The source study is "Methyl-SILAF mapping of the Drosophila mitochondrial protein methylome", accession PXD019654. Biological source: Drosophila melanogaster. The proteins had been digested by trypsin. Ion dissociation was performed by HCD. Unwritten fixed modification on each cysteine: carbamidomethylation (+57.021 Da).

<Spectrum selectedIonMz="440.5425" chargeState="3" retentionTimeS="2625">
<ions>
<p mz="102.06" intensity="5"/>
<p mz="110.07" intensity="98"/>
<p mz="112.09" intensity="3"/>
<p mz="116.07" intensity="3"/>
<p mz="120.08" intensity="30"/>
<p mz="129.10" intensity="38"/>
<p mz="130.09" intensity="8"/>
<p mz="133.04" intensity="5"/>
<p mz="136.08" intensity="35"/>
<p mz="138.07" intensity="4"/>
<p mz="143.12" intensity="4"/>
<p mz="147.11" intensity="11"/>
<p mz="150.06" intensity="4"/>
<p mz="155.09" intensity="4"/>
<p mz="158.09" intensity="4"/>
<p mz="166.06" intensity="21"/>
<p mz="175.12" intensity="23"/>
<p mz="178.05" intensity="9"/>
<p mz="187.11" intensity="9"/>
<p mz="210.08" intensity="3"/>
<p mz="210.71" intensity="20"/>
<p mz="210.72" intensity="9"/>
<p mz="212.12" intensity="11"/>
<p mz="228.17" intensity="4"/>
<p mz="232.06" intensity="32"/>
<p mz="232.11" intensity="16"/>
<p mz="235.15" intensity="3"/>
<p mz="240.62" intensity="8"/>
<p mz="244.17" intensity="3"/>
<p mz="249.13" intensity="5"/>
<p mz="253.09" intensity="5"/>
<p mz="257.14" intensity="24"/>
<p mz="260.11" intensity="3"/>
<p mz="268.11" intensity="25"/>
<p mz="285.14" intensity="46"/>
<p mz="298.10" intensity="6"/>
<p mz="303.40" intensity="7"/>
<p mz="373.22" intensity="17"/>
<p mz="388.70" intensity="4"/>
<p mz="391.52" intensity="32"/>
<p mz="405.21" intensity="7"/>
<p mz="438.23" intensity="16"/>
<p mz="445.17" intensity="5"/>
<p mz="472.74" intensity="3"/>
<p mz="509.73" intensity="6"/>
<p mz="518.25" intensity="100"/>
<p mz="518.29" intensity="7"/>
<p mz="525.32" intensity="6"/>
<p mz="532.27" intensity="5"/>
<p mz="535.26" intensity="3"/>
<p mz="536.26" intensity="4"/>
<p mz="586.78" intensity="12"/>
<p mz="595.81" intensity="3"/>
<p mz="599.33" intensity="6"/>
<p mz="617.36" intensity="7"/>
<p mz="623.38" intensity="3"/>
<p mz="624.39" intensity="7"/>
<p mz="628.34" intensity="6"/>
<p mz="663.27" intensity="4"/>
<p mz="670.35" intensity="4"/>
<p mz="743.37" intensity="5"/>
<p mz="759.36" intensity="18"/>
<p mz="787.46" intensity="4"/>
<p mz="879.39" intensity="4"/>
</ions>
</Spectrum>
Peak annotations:
  110.07 imm. H
  112.09 imm. R-NH3
  120.08 imm. F
  133.04 imm. C(cam)
  158.09 y1-NH3
  175.12 y1
  232.11 internal CV-CO
  257.14 a2
  260.11 internal CV
  285.14 b2
  298.10 internal HC
  373.22 y3
  388.70 y6++
  391.52 y9+++
  438.23 y7++
  445.17 b3
  509.73 y8-NH3++
  518.25 y8++
  586.78 y9++
  599.33 y5-NH3
  759.36 y6-NH3
Putative peptide: FHCVCSRPTR
Conf.: very high
PTMs: only the fixed ones
Formula: C54H86N20O15S2
From protein: RH13070p (mRpS28, Q8SX15)
Residues: 122-131
Measured neutral mass: 1318.606 Da